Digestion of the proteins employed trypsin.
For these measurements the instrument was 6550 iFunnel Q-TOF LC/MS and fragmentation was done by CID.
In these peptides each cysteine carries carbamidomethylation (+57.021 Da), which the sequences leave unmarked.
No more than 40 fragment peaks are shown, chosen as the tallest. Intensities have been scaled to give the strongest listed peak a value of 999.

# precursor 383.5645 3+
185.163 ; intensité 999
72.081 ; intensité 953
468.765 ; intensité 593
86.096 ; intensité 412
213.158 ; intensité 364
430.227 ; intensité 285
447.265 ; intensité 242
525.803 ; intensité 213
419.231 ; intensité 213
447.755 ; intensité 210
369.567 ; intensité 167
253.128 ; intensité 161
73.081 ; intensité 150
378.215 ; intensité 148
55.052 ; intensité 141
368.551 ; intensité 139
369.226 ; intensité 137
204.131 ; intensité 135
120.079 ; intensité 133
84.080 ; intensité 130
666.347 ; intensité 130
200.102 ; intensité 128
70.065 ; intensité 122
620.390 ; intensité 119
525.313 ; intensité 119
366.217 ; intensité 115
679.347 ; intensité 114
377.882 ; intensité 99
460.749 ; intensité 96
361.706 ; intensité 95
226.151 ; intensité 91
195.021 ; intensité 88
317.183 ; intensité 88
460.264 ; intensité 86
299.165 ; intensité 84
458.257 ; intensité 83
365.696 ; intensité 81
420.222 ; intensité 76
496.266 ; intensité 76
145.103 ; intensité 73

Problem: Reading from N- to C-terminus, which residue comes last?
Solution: Lysine [K].

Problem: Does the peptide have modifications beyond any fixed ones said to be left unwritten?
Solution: Yes (carbamylation on K4).

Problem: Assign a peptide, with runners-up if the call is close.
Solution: VLVK(carb)VHPEGK, probability 0.90

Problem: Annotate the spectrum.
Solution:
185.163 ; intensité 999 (a2)
72.081 ; intensité 953 (imm(V))
468.765 ; intensité 593 (y8(2+))
86.096 ; intensité 412 (imm(L/I))
213.158 ; intensité 364 (b2)
430.227 ; intensité 285 (y4)
447.265 ; intensité 242 (unknown)
525.803 ; intensité 213 (unknown)
419.231 ; intensité 213 (y7(2+))
447.755 ; intensité 210 (unknown)
369.567 ; intensité 167 (unknown)
253.128 ; intensité 161 (unknown)
73.081 ; intensité 150 (unknown)
378.215 ; intensité 148 (unknown)
55.052 ; intensité 141 (unknown)
368.551 ; intensité 139 (unknown)
369.226 ; intensité 137 (unknown)
204.131 ; intensité 135 (y2)
120.079 ; intensité 133 (unknown)
84.080 ; intensité 130 (imm(K-NH3))
666.347 ; intensité 130 (y6)
200.102 ; intensité 128 (unknown)
70.065 ; intensité 122 (imm(P))
620.390 ; intensité 119 (unknown)
525.313 ; intensité 119 (y9(2+))
366.217 ; intensité 115 (unknown)
679.347 ; intensité 114 (unknown)
377.882 ; intensité 99 (precursor-NH3(3+))
460.749 ; intensité 96 (unknown)
361.706 ; intensité 95 (unknown)
226.151 ; intensité 91 (unknown)
195.021 ; intensité 88 (unknown)
317.183 ; intensité 88 (unknown)
460.264 ; intensité 86 (unknown)
299.165 ; intensité 84 (unknown)
458.257 ; intensité 83 (unknown)
365.696 ; intensité 81 (unknown)
420.222 ; intensité 76 (unknown)
496.266 ; intensité 76 (unknown)
145.103 ; intensité 73 (unknown)

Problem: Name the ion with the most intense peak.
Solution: The identity of the m/z 185.163 peak is a2: the first 2 residues (VL), charge 1+, minus CO.